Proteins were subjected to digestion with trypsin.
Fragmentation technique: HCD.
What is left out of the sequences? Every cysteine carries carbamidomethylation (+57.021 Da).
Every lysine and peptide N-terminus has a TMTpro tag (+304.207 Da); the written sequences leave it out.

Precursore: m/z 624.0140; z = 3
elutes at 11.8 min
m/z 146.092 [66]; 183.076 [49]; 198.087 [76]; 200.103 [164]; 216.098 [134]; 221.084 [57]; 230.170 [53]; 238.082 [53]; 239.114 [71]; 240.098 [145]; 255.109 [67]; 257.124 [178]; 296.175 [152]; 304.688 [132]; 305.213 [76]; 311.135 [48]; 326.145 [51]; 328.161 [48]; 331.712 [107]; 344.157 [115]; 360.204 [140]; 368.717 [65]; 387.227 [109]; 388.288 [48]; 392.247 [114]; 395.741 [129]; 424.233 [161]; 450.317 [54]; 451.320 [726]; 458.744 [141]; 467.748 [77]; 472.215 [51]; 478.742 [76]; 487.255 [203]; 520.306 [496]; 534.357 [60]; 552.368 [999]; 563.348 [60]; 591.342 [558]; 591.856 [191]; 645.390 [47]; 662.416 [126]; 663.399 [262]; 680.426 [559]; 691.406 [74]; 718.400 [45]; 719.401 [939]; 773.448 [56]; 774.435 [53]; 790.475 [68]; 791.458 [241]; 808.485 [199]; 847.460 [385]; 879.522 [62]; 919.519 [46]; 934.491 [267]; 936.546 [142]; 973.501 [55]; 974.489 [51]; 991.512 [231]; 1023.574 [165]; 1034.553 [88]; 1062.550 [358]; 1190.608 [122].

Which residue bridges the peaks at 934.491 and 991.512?
A residue mass of 57.021, that of glycine (G), matches the observed gap of 57.021.

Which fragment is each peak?
552.368 = y(2)+ | 719.401 = b(4)+ | 451.320 = y(1)+ | 680.426 = y(3)+ | 591.342 = b(3)+ | 520.306 = b(2)+ | 847.460 = b(5)+ | 1062.550 = b(8)+ | 934.491 = b(6)+ | 663.399 = y(3)-NH3+ | 791.458 = y(4)-NH3+ | 991.512 = b(7)+ | 808.485 = y(4)+ | 257.124 = int QQ | 1023.574 = y(7)+ | 200.103 = int QA | 936.546 = y(6)+ | 216.098 = int QS | 395.741 = y(4)-H2O++ | 662.416 = y(3)-H2O+ | 1190.608 = b(9)+ | 344.157 = int QQS | 392.247 = b(1)+ | 331.712 = y(3)-H2O++ | 1034.553 = a(8)+ | 305.213 = whole tag | 198.087 = int QS-H2O | 691.406 = a(4)+ | 790.475 = y(4)-H2O+ | 879.522 = y(5)+ | 534.357 = y(2)-H2O+ | 563.348 = a(3)+ | 973.501 = b(7)-H2O+ | 974.489 = b(7)-NH3+ | 326.145 = int QQS-H2O | 328.161 = int QAQ | 919.519 = y(6)-NH3+

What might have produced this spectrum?
1. SQAQQSGAQQTK - 99%